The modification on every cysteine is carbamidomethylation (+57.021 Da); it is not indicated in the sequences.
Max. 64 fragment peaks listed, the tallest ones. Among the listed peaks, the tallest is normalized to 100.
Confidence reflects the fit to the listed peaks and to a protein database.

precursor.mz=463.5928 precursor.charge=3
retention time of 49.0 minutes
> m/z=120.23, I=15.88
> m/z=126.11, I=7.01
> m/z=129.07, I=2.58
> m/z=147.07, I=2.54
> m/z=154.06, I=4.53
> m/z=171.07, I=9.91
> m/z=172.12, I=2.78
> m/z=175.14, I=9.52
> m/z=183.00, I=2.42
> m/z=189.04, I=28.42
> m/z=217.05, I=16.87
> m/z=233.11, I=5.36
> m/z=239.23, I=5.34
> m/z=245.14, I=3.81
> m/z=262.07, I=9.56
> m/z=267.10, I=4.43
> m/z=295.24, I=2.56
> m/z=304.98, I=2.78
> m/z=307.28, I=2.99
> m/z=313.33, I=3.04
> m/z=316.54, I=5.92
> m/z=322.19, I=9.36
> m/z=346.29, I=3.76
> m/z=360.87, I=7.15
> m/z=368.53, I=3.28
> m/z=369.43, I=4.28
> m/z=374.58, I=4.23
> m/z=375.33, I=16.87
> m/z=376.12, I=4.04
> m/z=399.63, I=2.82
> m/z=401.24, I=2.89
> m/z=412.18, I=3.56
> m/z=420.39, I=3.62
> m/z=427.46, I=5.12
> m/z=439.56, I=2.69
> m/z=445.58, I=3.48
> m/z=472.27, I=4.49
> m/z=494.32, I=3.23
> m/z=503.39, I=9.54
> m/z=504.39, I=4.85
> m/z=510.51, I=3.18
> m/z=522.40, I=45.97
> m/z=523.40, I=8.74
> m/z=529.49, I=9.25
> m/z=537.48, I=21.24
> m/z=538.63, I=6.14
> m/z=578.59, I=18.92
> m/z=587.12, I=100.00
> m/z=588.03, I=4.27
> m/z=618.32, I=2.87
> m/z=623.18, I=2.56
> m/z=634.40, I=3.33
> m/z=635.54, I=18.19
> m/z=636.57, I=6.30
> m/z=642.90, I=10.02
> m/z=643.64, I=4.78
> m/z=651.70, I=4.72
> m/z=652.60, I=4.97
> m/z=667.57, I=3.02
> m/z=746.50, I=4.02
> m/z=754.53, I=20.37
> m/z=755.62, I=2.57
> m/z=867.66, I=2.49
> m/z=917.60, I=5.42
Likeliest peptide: SEVRGPQIFLSR [0.99]
Modifications: none | Formula: C61H101N19O18 | Theoretical neutral mass: 1387.7572 Da | Mass error: -0.5 ppm | Share of listed intensity explained: 62% | Cleavages seen: 9 of 11 | Species: Methylorubrum extorquens | Observed mass: 1387.757 Da
Fragment ions:
> m/z=120.23, I=15.88 (Imm-F)
> m/z=126.11, I=7.01 (?)
> m/z=129.07, I=2.58 (?)
> m/z=147.07, I=2.54 (?)
> m/z=154.06, I=4.53 (?)
> m/z=171.07, I=9.91 (?)
> m/z=172.12, I=2.78 (?)
> m/z=175.14, I=9.52 (y1)
> m/z=183.00, I=2.42 (?)
> m/z=189.04, I=28.42 (a2)
> m/z=217.05, I=16.87 (b2)
> m/z=233.11, I=5.36 (?)
> m/z=239.23, I=5.34 (?)
> m/z=245.14, I=3.81 (?)
> m/z=262.07, I=9.56 (y2 or y4++)
> m/z=267.10, I=4.43 (?)
> m/z=295.24, I=2.56 (?)
> m/z=304.98, I=2.78 (?)
> m/z=307.28, I=2.99 (?)
> m/z=313.33, I=3.04 (?)
> m/z=316.54, I=5.92 (?)
> m/z=322.19, I=9.36 (?)
> m/z=346.29, I=3.76 (?)
> m/z=360.87, I=7.15 (?)
> m/z=368.53, I=3.28 (?)
> m/z=369.43, I=4.28 (?)
> m/z=374.58, I=4.23 (?)
> m/z=375.33, I=16.87 (y3)
> m/z=376.12, I=4.04 (?)
> m/z=399.63, I=2.82 (?)
> m/z=401.24, I=2.89 (?)
> m/z=412.18, I=3.56 (?)
> m/z=420.39, I=3.62 (?)
> m/z=427.46, I=5.12 (?)
> m/z=439.56, I=2.69 (?)
> m/z=445.58, I=3.48 (?)
> m/z=472.27, I=4.49 (b4)
> m/z=494.32, I=3.23 (?)
> m/z=503.39, I=9.54 (?)
> m/z=504.39, I=4.85 (?)
> m/z=510.51, I=3.18 (?)
> m/z=522.40, I=45.97 (y4)
> m/z=523.40, I=8.74 (y4 M+1)
> m/z=529.49, I=9.25 (b5)
> m/z=537.48, I=21.24 (y9++)
> m/z=538.63, I=6.14 (?)
> m/z=578.59, I=18.92 (?)
> m/z=587.12, I=100.00 (y10++)
> m/z=588.03, I=4.27 (?)
> m/z=618.32, I=2.87 (?)
> m/z=623.18, I=2.56 (?)
> m/z=634.40, I=3.33 (?)
> m/z=635.54, I=18.19 (y5)
> m/z=636.57, I=6.30 (y5 M+1)
> m/z=642.90, I=10.02 (?)
> m/z=643.64, I=4.78 (?)
> m/z=651.70, I=4.72 (y11++)
> m/z=652.60, I=4.97 (?)
> m/z=667.57, I=3.02 (?)
> m/z=746.50, I=4.02 (?)
> m/z=754.53, I=20.37 (b7)
> m/z=755.62, I=2.57 (b7 M+1)
> m/z=867.66, I=2.49 (b8)
> m/z=917.60, I=5.42 (y8)

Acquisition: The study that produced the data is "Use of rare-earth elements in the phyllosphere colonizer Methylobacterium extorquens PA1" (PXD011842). The sample was sourced from Methylorubrum extorquens PA1. Experimental condition: strain: PA1; material: bacterial cells. Enzymatic digestion was performed using trypsin. Acquisition details: instrument Orbitrap Fusion, fragmentation HCD. Expect fragment mass errors of up to 0.5 m/z.